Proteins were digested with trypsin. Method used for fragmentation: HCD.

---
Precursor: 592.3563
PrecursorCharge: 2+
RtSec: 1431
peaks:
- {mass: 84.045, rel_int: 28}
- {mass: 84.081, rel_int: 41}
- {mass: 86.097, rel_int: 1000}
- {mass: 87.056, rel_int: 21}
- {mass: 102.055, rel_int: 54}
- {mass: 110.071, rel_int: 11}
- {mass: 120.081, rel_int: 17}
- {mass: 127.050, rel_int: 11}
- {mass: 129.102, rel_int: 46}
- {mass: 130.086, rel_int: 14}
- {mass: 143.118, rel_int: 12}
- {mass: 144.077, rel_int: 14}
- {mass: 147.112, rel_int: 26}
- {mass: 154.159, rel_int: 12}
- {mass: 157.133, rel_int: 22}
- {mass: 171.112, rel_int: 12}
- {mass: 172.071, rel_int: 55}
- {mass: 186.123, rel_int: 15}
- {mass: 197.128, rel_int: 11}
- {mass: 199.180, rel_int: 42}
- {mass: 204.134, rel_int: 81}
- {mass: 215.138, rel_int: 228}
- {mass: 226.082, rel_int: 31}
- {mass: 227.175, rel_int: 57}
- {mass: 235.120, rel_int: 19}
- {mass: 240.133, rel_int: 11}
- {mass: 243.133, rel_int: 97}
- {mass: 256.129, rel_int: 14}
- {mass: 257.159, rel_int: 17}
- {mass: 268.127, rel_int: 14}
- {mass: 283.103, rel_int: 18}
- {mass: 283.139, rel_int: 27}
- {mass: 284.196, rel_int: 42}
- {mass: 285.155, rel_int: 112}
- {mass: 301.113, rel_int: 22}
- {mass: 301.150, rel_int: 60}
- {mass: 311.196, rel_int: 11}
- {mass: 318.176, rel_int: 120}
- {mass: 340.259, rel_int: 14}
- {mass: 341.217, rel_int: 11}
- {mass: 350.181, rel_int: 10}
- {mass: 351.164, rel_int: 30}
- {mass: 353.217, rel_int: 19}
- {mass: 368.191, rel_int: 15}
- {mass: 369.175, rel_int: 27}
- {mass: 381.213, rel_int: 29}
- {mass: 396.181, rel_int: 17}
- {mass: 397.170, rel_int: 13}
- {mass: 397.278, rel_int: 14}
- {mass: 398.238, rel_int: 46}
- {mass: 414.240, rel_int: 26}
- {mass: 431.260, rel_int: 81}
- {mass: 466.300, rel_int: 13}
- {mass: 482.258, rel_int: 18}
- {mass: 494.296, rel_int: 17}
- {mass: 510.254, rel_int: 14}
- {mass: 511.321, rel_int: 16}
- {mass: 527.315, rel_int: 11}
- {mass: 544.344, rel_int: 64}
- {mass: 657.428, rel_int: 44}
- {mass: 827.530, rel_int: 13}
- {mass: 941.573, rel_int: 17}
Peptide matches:
1. IENGLLLLNGK (secure, 99%)
Modified residues: none
Precursor error: +0.7 ppm
Cleavages seen: 8 of 10
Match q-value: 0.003
Observed mass: 1182.698 Da
What each peak is:
y1 147.112
y2 204.134
y3 318.176
y4 431.260
y5 544.344
y6 657.428
y8 827.530
y9 941.573
b2 243.133
y1-18 129.102
y1-17 130.086
y2-18 186.123
y3-17 301.150
y5-17 527.315
b4-17 397.170
b5-17 510.254
a2 215.138
int(GL-28) 143.118
int(NG-28) 144.077
int(GL) 171.112
int(NG) 172.071
int(LL-28) 199.180
int(LL) 227.175
int(ENG-18) 283.103
int(GLL) 284.196
int(NGL) 285.155
int(ENG) 301.113
int(LLL) 340.259
int(LLN) 341.217
int(GLLL) 397.278
int(NGLL) 398.238
Imm-E-18 84.045
Imm-K-17 84.081
Imm-L/I 86.097
Imm-N 87.056
Imm-E 102.055